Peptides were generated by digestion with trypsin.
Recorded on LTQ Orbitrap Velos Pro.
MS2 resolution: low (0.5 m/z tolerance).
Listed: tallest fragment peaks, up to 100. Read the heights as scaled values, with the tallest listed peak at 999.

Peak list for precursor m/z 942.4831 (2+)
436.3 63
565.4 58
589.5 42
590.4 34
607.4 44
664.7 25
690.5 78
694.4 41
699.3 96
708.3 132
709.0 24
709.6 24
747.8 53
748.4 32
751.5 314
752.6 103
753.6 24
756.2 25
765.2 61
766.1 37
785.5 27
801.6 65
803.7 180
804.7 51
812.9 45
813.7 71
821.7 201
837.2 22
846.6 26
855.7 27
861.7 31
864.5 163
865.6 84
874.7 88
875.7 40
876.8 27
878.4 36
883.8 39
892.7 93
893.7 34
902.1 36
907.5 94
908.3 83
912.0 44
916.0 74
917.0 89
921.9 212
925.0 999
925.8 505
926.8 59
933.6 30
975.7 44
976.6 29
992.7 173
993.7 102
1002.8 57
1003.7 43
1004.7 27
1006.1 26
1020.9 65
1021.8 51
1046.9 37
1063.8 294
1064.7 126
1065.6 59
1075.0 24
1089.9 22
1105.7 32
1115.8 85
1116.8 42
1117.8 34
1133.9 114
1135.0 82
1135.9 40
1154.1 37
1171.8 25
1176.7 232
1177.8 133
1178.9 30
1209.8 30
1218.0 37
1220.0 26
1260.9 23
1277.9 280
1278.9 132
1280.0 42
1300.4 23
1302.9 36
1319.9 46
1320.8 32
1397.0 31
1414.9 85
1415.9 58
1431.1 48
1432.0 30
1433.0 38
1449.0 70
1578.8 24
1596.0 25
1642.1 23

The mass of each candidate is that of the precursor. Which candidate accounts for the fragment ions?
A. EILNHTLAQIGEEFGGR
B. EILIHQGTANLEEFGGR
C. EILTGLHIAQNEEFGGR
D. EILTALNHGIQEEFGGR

Choice A, EILNHTLAQIGEEFGGR. Matching b and y ions: 23 for A, 17 for B, 11 for C and 13 for D.

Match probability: 99%
Identified fragments: 436.3 is y(4) | 565.4 is y(5) | 694.4 is y(6) | 751.5 is y(7) | 864.5 is y(8) | 992.7 is y(9) | 1063.8 is y(10) | 1176.7 is y(11) | 1277.9 is y(12) | 1414.9 is y(13) | 1642.1 is y(15) | 607.4 is b(5) | 821.7 is b(7) | 892.7 is b(8) | 1020.9 is b(9) | 1133.9 is b(10) | 1319.9 is b(12) | 1449.0 is b(13) | 1596.0 is b(14) | 846.6 is y(8)-H2O | 975.7 is y(9)-NH3 | 1260.9 is y(12)-NH3 | 1397.0 is y(13)-H2O | 699.3 is y(13)-H2O++ | 589.5 is b(5)-H2O | 690.5 is b(6)-H2O | 803.7 is b(7)-H2O | 874.7 is b(8)-H2O | 1002.8 is b(9)-H2O | 1115.8 is b(10)-H2O | 1302.9 is b(12)-NH3 | 1431.1 is b(13)-H2O | 708.3 is y(13)++ or b(6) | 752.6 is y(7) 13C | 865.6 is y(8) 13C | 893.7 is b(8) 13C | 976.6 is y(9)-NH3 13C | 993.7 is y(9) 13C | 1021.8 is b(9) 13C | 1064.7 is y(10) 13C | 1135.0 is b(10) 13C | 1177.8 is y(11) 13C | 1278.9 is y(12) 13C | 1320.8 is b(12) 13C | 1415.9 is y(13) 13C